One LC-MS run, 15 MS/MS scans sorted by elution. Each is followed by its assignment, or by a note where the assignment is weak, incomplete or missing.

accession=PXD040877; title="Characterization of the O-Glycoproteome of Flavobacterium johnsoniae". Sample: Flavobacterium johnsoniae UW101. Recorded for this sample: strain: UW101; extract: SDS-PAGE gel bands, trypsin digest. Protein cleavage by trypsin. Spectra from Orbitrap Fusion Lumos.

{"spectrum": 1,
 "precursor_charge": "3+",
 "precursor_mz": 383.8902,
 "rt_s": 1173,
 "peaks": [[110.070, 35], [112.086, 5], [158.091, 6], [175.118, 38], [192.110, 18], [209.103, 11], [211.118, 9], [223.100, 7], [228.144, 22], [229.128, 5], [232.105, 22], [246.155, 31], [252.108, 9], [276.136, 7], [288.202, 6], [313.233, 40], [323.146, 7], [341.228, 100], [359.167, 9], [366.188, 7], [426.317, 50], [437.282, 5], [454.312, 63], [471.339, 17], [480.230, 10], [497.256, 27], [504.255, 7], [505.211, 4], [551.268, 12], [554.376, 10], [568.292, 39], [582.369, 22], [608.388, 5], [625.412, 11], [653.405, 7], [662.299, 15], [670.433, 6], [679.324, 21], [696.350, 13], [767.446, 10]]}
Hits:
  RALIQANHAR | 99%
Matched intensity: 87%
Bonds covered: 8 of 9
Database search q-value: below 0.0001
Explained peaks:
175.118: y1
246.155: y2
192.110: y3++
497.256: y4
568.292: y5
696.350: y6
228.144: b2
341.228: b3
454.312: b4
582.369: b5
653.405: b6
767.446: b7
158.091: y1-NH3
229.128: y2-NH3
366.188: y3-NH3
480.230: y4-NH3
551.268: y5-NH3
276.136: y5-NH3++
679.324: y6-NH3
211.118: b2-NH3
437.282: b4-NH3
313.233: a3
426.317: a4
554.376: a5
625.412: a6
209.103: internal-HA
252.108: internal-NH
323.146: internal-ANH
110.070: H immonium
112.086: R-NH3 immonium

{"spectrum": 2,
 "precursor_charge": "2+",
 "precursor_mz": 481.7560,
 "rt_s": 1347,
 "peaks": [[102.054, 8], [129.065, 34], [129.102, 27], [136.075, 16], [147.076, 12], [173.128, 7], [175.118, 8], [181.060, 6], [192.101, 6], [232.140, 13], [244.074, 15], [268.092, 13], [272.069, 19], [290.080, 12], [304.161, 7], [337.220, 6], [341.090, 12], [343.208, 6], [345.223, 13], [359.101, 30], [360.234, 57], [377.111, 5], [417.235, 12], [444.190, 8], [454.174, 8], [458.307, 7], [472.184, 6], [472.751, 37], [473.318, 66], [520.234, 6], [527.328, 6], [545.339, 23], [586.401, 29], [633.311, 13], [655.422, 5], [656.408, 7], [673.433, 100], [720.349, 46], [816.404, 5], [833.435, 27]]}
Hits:
  EC[+57.0215]SLLGRK | 99%
Matched intensity: 59%
Bonds covered: 6 of 7
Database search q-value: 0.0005
Explained peaks:
360.234: y3
473.318: y4
586.401: y5
673.433: y6
337.220: y6++
417.235: y7++
290.080: b2
377.111: b3
816.404: b7
129.102: y1-H2O
343.208: y3-NH3
655.422: y6-H2O
656.408: y6-NH3
272.069: b2-H2O
359.101: b3-H2O
472.184: b4-H2O
102.054: a1
472.751: precursor-H2O++

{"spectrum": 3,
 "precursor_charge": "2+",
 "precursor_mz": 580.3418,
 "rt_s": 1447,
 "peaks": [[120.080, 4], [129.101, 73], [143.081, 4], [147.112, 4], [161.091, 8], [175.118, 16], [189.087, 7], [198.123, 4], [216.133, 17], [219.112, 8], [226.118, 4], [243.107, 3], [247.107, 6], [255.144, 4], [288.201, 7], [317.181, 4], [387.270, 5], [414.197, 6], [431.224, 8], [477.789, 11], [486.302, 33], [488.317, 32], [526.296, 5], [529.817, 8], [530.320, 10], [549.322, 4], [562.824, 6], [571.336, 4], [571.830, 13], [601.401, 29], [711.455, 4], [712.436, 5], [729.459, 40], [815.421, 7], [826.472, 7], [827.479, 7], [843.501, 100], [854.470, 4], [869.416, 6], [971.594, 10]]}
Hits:
  TSKNQITVLR | 99%
Matched intensity: 75%
Bonds covered: 9 of 9
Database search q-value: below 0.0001
Explained peaks:
175.118: y1
288.201: y2
387.270: y3
488.317: y4
601.401: y5
729.459: y6
843.501: y7
971.594: y8
486.302: y8++
529.817: y9++
189.087: b2
317.181: b3
431.224: b4
711.455: y6-H2O
712.436: y6-NH3
826.472: y7-NH3
477.789: y8-NH3++
414.197: b4-NH3
854.470: b8-H2O
161.091: a2
571.336: precursor-H2O++
571.830: precursor-NH3++
198.123: internal-SK-H2O
216.133: internal-SK
243.107: internal-NQ
530.320: y9++ isotope
827.479: y7-NH3 isotope

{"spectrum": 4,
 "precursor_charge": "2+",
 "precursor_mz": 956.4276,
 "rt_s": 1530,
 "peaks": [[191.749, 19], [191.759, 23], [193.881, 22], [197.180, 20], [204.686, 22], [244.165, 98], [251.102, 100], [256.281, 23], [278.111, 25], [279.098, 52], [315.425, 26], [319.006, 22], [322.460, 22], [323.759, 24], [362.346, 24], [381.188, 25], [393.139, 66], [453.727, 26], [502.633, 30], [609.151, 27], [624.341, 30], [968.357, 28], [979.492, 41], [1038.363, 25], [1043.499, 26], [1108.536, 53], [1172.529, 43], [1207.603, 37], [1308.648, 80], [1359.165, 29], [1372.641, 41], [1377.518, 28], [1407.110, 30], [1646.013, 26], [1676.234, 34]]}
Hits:
  DYNFTVENM[+15.9949]SAHDKPK | 90%
Matched intensity: 56%
Bonds covered: 7 of 15
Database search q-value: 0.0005
Explained peaks:
244.165: y2
624.341: y5
1043.499: y9
1172.529: y10
1372.641: y12
279.098: b2
393.139: b3
979.492: y9-CH4SO
1108.536: y10-CH4SO
1207.603: y11-CH4SO
1308.648: y12-CH4SO
251.102: a2
381.188: internal-HDK

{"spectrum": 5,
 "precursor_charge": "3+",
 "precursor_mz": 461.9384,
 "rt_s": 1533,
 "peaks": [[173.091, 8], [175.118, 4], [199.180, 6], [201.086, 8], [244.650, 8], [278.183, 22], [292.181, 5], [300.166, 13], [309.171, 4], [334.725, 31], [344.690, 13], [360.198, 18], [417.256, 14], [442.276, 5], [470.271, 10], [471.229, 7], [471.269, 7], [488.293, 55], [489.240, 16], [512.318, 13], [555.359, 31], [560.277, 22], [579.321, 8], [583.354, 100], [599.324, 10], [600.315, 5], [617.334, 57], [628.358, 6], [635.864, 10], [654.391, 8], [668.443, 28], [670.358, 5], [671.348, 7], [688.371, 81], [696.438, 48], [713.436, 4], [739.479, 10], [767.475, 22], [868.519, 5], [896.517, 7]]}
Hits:
  LIREAIAEANRK | 99%
Matched intensity: 81%
Bonds covered: 8 of 11
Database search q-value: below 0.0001
Explained peaks:
417.256: y3
488.293: y4
244.650: y4++
617.334: y5
309.171: y5++
688.371: y6
344.690: y6++
579.321: y10++
635.864: y11++
512.318: b4
583.354: b5
292.181: b5++
696.438: b6
767.475: b7
896.517: b8
471.269: y4-NH3
599.324: y5-H2O
300.166: y5-H2O++
670.358: y6-H2O
671.348: y6-NH3
199.180: a2
555.359: a5
668.443: a6
739.479: a7
868.519: a8
173.091: internal-EA-CO
201.086: internal-EA
470.271: internal-IREA
471.229: internal-EANR

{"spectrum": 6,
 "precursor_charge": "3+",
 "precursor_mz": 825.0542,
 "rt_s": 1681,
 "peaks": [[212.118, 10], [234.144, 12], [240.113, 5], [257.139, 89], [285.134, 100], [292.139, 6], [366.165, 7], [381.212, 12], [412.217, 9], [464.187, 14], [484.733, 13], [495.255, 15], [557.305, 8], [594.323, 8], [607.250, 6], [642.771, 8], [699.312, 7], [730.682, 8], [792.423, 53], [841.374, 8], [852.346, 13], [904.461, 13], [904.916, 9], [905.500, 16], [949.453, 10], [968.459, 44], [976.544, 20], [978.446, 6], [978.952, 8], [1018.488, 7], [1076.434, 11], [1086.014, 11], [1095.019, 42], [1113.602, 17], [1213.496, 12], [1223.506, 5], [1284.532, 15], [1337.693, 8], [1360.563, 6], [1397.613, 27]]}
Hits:
  HFPGHGDTATDSHHALPTVNFSK | 99%
Matched intensity: 67%
Bonds covered: 12 of 22
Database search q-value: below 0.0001
Explained peaks:
234.144: y2
381.212: y3
495.255: y4
594.323: y5
792.423: y7
905.500: y8
976.544: y9
1113.602: y10
557.305: y10++
1337.693: y12
949.453: y18++
1095.019: y21++
285.134: b2
1223.506: b12
1360.563: b13
841.374: b16++
1086.014: y21-H2O++
257.139: a2
292.139: internal-PGH
412.217: internal-PTVN
464.187: internal-PGHGD

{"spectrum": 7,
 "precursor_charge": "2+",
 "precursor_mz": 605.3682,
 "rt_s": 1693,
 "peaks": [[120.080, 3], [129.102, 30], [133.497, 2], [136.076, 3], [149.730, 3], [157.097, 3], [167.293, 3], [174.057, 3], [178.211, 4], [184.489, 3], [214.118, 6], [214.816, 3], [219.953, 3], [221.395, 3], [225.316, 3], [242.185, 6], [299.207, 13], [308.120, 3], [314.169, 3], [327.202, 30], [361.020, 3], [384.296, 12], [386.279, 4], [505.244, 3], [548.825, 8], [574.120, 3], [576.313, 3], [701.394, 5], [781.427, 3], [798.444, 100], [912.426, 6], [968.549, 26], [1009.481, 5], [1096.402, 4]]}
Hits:
  IKGIPGPTGTIR | 85%
Matched intensity: 50%
Bonds covered: 5 of 11
Explained peaks:
701.394: y7
798.444: y8
968.549: y10
548.825: y11++
242.185: b2
299.207: b3

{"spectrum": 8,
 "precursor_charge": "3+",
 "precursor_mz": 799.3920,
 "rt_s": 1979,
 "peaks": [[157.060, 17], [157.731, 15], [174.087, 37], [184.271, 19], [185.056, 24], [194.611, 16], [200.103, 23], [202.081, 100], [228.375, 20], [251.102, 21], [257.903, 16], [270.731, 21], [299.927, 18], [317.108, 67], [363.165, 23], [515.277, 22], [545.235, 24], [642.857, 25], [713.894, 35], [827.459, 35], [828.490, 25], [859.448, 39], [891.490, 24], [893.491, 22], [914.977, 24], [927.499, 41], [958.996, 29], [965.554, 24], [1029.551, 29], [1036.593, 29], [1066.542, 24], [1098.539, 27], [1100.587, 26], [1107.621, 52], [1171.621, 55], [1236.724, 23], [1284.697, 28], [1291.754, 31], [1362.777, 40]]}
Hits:
  NSDYAQYQAAIAAHKEISIM[+15.9949]R | 90%
Matched intensity: 68%
Bonds covered: 9 of 20
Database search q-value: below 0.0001
Explained peaks:
1029.551: y8
515.277: y8++
1100.587: y9
1171.621: y10
1284.697: y11
642.857: y11++
713.894: y13++
859.448: y15++
958.996: y17++
202.081: b2
317.108: b3
828.490: y7-CH4SO
965.554: y8-CH4SO
1036.593: y9-CH4SO
1107.621: y10-CH4SO
1362.777: y13-CH4SO
827.459: y15-CH4SO++
914.977: y16-NH3++
185.056: b2-NH3
174.087: a2
200.103: internal-AQ
363.165: internal-YAQ

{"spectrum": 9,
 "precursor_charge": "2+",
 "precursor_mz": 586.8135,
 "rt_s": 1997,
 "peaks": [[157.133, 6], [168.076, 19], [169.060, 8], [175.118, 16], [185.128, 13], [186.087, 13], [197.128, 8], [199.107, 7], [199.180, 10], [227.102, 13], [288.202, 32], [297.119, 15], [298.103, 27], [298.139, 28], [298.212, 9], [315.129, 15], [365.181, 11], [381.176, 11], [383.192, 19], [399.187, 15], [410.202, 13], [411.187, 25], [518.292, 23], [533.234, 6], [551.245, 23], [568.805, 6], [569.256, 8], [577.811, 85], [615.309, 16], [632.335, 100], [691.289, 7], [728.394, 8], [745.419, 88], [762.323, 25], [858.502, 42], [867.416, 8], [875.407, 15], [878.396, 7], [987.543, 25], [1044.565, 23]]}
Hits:
  QGELLNTELR | 99%
Matched intensity: 71%
Bonds covered: 8 of 9
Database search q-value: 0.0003
Explained peaks:
175.118: y1
288.202: y2
518.292: y4
632.335: y5
745.419: y6
858.502: y7
987.543: y8
1044.565: y9
186.087: b2
315.129: b3
615.309: y5-NH3
728.394: y6-NH3
168.076: b2-H2O
169.060: b2-NH3
297.119: b3-H2O
298.103: b3-NH3
410.202: b4-H2O
411.187: b4-NH3
867.416: b8-H2O
577.811: precursor-H2O++

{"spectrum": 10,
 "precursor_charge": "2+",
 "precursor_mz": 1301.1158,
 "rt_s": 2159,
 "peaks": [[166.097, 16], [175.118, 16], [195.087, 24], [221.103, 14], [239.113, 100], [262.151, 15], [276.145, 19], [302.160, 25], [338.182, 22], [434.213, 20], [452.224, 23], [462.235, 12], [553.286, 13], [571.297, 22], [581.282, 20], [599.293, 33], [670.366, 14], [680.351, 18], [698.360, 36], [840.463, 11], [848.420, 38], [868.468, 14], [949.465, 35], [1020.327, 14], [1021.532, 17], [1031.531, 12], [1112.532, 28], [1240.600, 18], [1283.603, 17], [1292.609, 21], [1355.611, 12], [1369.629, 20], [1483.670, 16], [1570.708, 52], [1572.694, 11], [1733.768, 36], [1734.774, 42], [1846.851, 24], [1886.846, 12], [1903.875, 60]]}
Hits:
  HTVNFVGLYSNEQYTGNSSQISR | 99%
Matched intensity: 82%
Bonds covered: 16 of 22
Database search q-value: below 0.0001
Explained peaks:
175.118: y1
262.151: y2
848.420: y8
949.465: y9
1112.532: y10
1240.600: y11
1369.629: y12
1483.670: y13
1570.708: y14
1733.768: y15
1846.851: y16
1903.875: y17
239.113: b2
338.182: b3
452.224: b4
599.293: b5
698.360: b6
868.468: b8
1031.531: b9
1886.846: y17-NH3
221.103: b2-H2O
434.213: b4-H2O
581.282: b5-H2O
680.351: b6-H2O
571.297: a5
670.366: a6
1292.609: precursor-NH3++
462.235: internal-TVNF
1734.774: y15 isotope

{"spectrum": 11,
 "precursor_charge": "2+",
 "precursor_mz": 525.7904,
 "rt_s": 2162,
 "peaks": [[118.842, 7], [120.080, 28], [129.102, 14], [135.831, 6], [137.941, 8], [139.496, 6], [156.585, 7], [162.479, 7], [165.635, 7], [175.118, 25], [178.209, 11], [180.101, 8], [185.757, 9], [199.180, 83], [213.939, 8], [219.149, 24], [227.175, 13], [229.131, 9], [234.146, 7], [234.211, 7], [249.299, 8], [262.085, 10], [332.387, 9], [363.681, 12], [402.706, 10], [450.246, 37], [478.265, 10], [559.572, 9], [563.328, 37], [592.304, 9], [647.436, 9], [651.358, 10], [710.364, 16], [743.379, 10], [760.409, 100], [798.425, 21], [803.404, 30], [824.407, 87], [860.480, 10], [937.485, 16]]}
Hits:
  LINM[+15.9949]LFQR | 99%
Matched intensity: 60%
Bonds covered: 6 of 7
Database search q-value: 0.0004
Explained peaks:
175.118: y1
450.246: y3
563.328: y4
710.364: y5
824.407: y6
937.485: y7
227.175: b2
760.409: y6-CH4SO
199.180: a2
262.085: internal-NM[+15.9949]
120.080: F immonium

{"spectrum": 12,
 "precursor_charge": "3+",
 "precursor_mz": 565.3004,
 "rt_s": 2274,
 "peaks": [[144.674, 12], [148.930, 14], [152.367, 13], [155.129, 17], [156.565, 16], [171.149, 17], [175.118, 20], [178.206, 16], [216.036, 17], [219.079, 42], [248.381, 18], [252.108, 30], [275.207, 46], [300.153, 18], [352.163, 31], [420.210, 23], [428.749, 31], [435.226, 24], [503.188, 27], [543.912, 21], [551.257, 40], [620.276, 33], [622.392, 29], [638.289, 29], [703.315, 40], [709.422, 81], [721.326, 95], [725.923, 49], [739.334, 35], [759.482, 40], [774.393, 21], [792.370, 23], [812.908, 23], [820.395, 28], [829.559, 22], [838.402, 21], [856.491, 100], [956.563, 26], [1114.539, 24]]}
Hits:
  HNELGSTVFSSLFKK | 99%
Matched intensity: 52%
Bonds covered: 9 of 14
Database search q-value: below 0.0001
Explained peaks:
275.207: y2
622.392: y5
709.422: y6
856.491: y7
428.749: y7++
252.108: b2
551.257: b5
638.289: b6
739.334: b7
838.402: b8
774.393: b14++
620.276: b6-H2O
721.326: b7-H2O
820.395: b8-H2O
300.153: internal-ELG

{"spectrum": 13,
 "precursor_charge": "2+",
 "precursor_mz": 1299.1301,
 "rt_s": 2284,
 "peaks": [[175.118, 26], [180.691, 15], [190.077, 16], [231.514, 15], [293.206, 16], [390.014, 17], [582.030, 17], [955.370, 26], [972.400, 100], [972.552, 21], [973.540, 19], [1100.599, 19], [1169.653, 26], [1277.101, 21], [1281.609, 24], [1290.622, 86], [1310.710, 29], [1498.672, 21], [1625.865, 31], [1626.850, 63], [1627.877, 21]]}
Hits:
  RSSSFYEDNSNPLQPTATISNLR | 60%
Explained peaks:
175.118: y1
972.552: y9
1100.599: y10
1625.865: y15
972.400: b8
955.370: b8-NH3
1290.622: precursor-NH3++

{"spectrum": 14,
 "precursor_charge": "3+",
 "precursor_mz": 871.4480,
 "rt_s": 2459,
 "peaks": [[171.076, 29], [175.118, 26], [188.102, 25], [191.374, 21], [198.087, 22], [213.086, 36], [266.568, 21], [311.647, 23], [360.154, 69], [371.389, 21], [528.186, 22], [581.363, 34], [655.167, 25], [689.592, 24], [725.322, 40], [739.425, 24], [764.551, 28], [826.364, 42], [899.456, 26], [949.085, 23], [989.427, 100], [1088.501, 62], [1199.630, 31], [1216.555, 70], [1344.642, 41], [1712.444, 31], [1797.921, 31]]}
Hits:
  QSPDFLKPELLKQVYTGYSNER | 90%
Matched intensity: 60%
Bonds covered: 7 of 21
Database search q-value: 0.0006
Explained peaks:
175.118: y1
725.322: y6
826.364: y7
989.427: y8
1088.501: y9
1216.555: y10
1344.642: y11
198.087: b2-H2O
188.102: a2
213.086: internal-PD
360.154: internal-PDF
581.363: internal-PELLK

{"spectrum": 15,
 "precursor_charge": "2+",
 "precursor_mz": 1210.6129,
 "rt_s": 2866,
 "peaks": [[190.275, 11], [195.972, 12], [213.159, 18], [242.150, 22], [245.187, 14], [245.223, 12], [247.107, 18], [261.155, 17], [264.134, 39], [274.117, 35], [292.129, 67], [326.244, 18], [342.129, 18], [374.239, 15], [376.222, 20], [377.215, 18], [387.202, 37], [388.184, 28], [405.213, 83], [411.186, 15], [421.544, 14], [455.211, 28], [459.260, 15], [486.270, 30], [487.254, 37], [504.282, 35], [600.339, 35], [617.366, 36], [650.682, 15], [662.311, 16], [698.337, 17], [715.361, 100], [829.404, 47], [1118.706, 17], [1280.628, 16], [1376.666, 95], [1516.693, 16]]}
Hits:
  QYIVLLQADPSYTVNPEDINK | 90%
Matched intensity: 84%
Bonds covered: 9 of 20
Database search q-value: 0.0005
Explained peaks:
261.155: y2
374.239: y3
715.361: y6
829.404: y7
1376.666: y12
292.129: b2
405.213: b3
504.282: b4
617.366: b5
698.337: y6-NH3
274.117: b2-H2O
387.202: b3-H2O
388.184: b3-NH3
486.270: b4-H2O
487.254: b4-NH3
600.339: b5-NH3
264.134: a2
377.215: a3
213.159: internal-IV
242.150: internal-LQ
326.244: internal-IVL
342.129: internal-PED
376.222: internal-YIV
455.211: internal-PEDI
662.311: internal-PSYTVN